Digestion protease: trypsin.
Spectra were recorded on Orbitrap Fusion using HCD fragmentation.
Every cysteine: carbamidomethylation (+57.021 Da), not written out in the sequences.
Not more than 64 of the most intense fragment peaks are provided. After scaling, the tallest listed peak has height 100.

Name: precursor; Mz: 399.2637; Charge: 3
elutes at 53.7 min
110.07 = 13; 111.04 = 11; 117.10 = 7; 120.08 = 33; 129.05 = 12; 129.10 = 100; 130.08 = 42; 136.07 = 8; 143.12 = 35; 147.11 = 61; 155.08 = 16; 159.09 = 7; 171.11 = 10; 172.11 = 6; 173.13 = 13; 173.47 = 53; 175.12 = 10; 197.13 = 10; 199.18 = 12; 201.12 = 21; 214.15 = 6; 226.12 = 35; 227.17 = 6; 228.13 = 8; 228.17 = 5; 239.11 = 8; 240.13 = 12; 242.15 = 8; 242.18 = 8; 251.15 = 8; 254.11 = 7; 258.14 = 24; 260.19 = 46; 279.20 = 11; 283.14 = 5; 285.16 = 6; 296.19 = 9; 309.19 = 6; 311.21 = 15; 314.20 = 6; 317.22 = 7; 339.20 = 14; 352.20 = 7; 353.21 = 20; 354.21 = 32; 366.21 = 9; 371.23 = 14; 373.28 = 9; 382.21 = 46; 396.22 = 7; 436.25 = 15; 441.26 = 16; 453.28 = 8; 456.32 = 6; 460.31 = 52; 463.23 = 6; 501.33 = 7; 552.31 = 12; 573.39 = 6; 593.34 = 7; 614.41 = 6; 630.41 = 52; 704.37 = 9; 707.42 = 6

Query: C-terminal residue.
The residue is lysine (K).

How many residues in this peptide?
12 residues in total.

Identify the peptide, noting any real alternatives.
VKPGAIGISLIK [99%]

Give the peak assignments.
129.10 y1-H2O, 147.11 y1, 630.41 y6, 460.31 y4, 260.19 y2, 130.08 y1-NH3, 226.12 PGA internal, 354.21 KPGA internal, 258.14 GIS internal, 436.25 b5-NH3, 371.23 IGIS internal, 339.20 PGAI internal, 240.13 GIS-H2O internal, 296.19 ISL-H2O internal, 373.28 y3, 242.18 y2-H2O, 242.15 GAI internal, 453.28 b5, 396.22 PGAIG internal, 573.39 y5, 314.20 ISL internal, 228.17 b2

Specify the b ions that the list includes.
b2 and b5.

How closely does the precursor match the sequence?
That is an error of -0.6 ppm, since the calculated m/z is 399.2639.